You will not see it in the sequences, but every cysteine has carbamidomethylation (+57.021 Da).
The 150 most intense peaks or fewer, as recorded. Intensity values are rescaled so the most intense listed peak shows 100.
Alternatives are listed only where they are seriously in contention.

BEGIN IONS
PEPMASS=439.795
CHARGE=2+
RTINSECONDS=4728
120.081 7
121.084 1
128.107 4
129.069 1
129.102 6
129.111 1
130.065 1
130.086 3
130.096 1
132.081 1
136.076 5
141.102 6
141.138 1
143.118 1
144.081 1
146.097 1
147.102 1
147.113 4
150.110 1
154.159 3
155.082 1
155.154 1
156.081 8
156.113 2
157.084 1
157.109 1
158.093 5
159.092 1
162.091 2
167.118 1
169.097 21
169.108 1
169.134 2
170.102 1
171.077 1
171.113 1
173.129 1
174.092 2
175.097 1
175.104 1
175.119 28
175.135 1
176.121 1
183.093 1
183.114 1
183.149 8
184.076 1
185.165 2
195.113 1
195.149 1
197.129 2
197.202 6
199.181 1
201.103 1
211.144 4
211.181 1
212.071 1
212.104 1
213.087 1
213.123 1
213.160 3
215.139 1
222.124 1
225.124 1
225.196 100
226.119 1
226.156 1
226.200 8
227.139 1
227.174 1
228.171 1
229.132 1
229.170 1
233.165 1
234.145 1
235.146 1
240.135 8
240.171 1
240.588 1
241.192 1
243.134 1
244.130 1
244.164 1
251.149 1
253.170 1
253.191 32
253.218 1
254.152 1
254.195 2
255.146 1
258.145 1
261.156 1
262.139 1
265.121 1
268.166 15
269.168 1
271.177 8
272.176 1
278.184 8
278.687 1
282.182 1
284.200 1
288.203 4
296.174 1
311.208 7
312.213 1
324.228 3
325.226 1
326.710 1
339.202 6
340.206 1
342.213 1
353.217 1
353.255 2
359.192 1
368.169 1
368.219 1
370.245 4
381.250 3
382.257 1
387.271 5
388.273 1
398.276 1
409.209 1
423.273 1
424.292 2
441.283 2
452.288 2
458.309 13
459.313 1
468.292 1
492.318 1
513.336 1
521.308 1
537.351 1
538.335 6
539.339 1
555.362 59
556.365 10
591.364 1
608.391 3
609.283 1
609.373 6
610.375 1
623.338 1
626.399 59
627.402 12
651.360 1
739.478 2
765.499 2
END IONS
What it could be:
- (+26)-LLAPAVLR - 80%
- something unlisted - 20%
Precursor neutral mass: 877.575 Da
Annotated peaks: 141.102 (int. AP-CO); 143.118 (int. AV-CO); 157.109 (y1-H2O); 158.093 (y1-NH3); 169.097 (int. AP); 170.102 (int. AP isotope); 171.113 (int. AV); 175.119 (y1); 176.121 (y1 isotope); 185.165 (int. VL-CO); 213.160 (int. VL); 225.196 (a2); 226.200 (a2 isotope); 240.135 (int. APA); 253.191 (b2); 254.195 (b2 isotope); 268.166 (int. PAV); 269.168 (int. PAV isotope); 271.177 (y2-NH3); 278.184 (y5^2); 278.687 (y5^2 isotope); 282.182 (int. LAP); 284.200 (int. AVL); 288.203 (y2); 324.228 (b3); 339.202 (int. APAV); 340.206 (int. APAV isotope); 353.217 (int. LAPA); 370.245 (y7^2); 381.250 (int. PAVL); 382.257 (int. PAVL isotope); 387.271 (y3); 388.273 (y3 isotope); 458.309 (y4); 459.313 (y4 isotope); 492.318 (b5); 538.335 (y5-NH3); 539.339 (y5-NH3 isotope); 555.362 (y5); 556.365 (y5 isotope); 609.373 (y6-NH3); 610.375 (y6-NH3 isotope); 626.399 (y6); 627.402 (y6 isotope); 739.478 (y7)

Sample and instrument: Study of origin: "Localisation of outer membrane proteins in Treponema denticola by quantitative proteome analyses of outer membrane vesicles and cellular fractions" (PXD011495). The origin of the sample is Treponema denticola ATCC 35405. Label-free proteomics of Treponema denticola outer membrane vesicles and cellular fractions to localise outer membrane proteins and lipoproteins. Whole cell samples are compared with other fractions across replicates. The peptides come from proteins digested with trypsin. Fragmentation: HCD; instrument: Q Exactive.